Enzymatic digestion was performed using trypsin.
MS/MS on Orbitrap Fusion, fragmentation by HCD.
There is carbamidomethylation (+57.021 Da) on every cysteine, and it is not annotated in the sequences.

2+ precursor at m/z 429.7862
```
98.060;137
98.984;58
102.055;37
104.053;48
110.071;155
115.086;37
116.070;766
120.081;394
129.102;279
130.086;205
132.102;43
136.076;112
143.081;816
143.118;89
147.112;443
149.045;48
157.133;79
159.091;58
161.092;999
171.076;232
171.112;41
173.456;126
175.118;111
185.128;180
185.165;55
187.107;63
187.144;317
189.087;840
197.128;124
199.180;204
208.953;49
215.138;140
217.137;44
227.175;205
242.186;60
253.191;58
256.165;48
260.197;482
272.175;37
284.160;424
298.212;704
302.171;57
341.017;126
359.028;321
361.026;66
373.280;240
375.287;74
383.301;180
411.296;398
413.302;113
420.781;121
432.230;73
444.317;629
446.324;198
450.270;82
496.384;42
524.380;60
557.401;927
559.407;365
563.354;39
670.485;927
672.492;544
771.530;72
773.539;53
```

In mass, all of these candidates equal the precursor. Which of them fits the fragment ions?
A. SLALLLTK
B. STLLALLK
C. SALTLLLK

It is B, STLLALLK. Ion types: b and y; matched: 2 for A, 9 for B and 4 for C.

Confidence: secure, 99%
Fragment assignments: 129.102 [y_1-H2O] | 130.086 [y_1-NH3] | 147.112 [y_1] | 157.133 [int(LA-CO)] | 161.092 [a_2] | 171.076 [b_2-H2O] | 185.128 [int(LA)] | 187.144 [int(TL-CO)] | 189.087 [b_2] | 197.128 [int(TL-H2O)] | 199.180 [int(LL-CO)] | 215.138 [int(TL)] | 227.175 [int(LL)] | 242.186 [y_2-H2O] | 260.197 [y_2] | 284.160 [b_3-H2O] | 298.212 [int(LLA)] | 302.171 [b_3] | 373.280 [y_3] | 411.296 [int(LLAL)] | 420.781 [prec-H2O 2+] | 444.317 [y_4] | 557.401 [y_5] | 670.485 [y_6] | 771.530 [y_7]